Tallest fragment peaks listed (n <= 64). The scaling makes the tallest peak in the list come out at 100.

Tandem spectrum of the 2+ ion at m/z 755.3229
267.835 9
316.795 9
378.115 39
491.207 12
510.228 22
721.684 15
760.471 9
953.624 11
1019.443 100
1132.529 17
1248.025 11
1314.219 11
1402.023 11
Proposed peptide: EC(mmts)VLPGGETAGDMGK, 60%
Measured neutral mass: 1508.631 Da
Peak assignments: b3 378.115, b4 491.207, y11²⁺ 510.228, y11 1019.443, y12 1132.529

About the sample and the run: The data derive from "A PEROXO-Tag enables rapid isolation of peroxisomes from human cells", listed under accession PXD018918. Sample organism: Homo sapiens. Conditions of this sample: strain: HEK293T; material: whole-cell lysate; extract: none (whole-cell digest); pool: Control-PEROXO and HA-PEROXO cells combined, high pH fractionated. Digested with trypsin. Instrument: Q Exactive HF-X.